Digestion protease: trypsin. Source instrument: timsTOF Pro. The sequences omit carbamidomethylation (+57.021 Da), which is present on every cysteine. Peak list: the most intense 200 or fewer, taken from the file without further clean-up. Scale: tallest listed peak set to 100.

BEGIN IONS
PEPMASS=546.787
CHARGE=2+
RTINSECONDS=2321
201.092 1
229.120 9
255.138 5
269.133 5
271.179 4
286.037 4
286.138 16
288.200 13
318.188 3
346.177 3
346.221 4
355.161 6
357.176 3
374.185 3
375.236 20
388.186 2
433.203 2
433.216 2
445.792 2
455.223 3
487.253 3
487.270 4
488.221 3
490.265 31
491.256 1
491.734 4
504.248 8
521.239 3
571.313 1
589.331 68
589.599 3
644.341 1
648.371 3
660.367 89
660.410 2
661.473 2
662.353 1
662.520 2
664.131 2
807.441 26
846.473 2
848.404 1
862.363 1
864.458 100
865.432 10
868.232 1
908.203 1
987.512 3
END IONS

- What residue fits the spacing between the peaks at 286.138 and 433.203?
  The separation is 147.065, consistent with phenylalanine (F) at residue mass 147.068.

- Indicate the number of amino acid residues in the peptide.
  The peptide is 10 residues long.

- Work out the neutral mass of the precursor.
  With 1.00728 as the proton mass, (m/z − 1.00728) × 2 = 1091.559 Da.

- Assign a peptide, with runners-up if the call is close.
  DLGFAVDSIR
Confidence: confident, 99%
Next best: nothing close

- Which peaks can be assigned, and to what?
  288.200 -> y2; 375.236 -> y3; 490.265 -> y4; 589.331 -> y5; 660.367 -> y6; 807.441 -> y7; 864.458 -> y8; 229.120 -> b2; 286.138 -> b3; 433.203 -> b4; 504.248 -> b5; 271.179 -> y2-NH3; 571.313 -> y5-H2O

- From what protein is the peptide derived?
  Transcriptional regulator, MerR family (BruAb1_1992, Q57AP0), residues 58 to 67.